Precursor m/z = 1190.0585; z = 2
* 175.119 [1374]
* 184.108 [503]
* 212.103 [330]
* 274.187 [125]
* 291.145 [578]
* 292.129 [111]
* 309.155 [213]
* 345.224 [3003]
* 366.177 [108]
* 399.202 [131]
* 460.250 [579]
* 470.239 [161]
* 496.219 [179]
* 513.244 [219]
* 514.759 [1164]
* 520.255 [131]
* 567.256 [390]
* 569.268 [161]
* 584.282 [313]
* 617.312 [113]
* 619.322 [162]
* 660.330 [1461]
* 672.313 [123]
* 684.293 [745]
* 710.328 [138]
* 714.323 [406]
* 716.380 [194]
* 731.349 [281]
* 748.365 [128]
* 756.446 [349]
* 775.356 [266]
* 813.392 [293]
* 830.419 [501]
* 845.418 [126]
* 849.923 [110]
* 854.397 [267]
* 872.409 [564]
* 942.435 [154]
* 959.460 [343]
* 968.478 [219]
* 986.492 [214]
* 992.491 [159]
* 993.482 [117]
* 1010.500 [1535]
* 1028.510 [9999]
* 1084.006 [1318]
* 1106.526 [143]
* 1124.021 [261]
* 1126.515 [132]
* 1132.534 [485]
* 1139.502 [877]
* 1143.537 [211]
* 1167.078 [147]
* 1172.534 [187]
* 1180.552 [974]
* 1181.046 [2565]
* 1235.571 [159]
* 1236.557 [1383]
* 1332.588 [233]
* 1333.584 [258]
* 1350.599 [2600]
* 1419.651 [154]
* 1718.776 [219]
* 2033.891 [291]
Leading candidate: NPPGFAFVEFEDPRDAEDAVR picked at isotope +1
Match confidence: 0.90
Calculated mass: 2377.0975 Da; Explained intensity: 84%; Organism: Homo sapiens
Ions assigned:
* 175.12 = y(1)
* 184.11 = a(2)
* 212.10 = b(2)
* 274.19 = y(2)
* 291.15 = b(3)-H2O
* 292.13 = b(3)-NH3
* 309.16 = b(3)
* 345.22 = y(3)
* 366.18 = b(4)
* 399.20 = internal PPGF
* 460.25 = y(4)
* 470.24 = internal PPGFA
* 496.22 = b(5)-NH3
* 513.24 = b(5)
* 520.26 = internal PGFAF
* 567.26 = b(6)-NH3
* 569.27 = internal PRDAE
* 584.28 = b(6)
* 619.32 = internal PGFAFV
* 660.33 = y(6)
* 684.29 = internal PRDAED
* 710.33 = y(12)++
* 714.32 = b(7)-NH3
* 731.35 = b(7)
* 775.36 = y(7)
* 813.39 = b(8)-NH3
* 830.42 = b(8)
* 942.44 = b(9)-NH3
* 959.46 = b(9)
* 1010.50 = y(9)-H2O
* 1028.51 = y(9)
* 1084.01 = y(19)++
* 1106.53 = b(10)
* 1124.02 = y(20)-NH3++
* 1126.52 = y(10)-NH3
* 1132.53 = y(20)++
* 1143.54 = y(10)
* 1180.55 = precursor-H2O++
* 1181.05 = precursor-NH3++
* 1235.57 = b(11)
* 1332.59 = b(12)-H2O
* 1333.58 = b(12)-H2O M+1
* 1350.60 = b(12)
* 1419.65 = y(12)
* 1718.78 = b(15)
* 2033.89 = b(18)

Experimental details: Taxonomy: Homo sapiens. Protease for the digest: trypsin. For these spectra the fragmentation method was HCD.